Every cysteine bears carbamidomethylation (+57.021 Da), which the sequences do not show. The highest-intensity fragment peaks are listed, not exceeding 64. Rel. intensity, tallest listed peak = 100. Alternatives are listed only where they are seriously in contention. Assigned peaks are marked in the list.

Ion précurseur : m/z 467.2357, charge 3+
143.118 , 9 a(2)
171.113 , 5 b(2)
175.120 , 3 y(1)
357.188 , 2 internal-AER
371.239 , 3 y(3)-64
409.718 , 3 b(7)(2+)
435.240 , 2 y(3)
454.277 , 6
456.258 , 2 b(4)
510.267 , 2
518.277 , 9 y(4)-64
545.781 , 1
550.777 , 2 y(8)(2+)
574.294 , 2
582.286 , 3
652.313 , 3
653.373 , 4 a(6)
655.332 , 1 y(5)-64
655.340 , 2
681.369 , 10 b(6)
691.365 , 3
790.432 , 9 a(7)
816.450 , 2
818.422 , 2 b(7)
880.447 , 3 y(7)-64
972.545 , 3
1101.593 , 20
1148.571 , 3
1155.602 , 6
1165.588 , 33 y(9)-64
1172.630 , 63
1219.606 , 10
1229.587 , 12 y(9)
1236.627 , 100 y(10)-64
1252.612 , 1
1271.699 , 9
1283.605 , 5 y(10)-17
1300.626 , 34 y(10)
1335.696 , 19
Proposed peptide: VAERPQHM[+15.9949]LM[+15.9949]R
Match confidence: secure
Next best: -
Modified residues: oxidation on M8 and oxidation on M10; Monoisotopic mass: 1398.6860 Da; Error: -0.5 ppm; Bonds covered: 8 of 10; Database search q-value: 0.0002; Measured neutral mass: 1398.685 Da; Order not shown by the fragments: P5-Q6, L9-M10

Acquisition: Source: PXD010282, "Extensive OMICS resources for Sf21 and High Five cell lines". Species listed for the study: Spodoptera frugiperda and Trichoplusia ni. The sample: strain: High Five; material: cells; extract: tryptic peptides, high pH reversed-phase prefractionated; method: MaxQuant Andromeda peak list, HCD FTMS. For digestion, trypsin was used. Charge deconvolution was applied to those fragments whose charge was readable.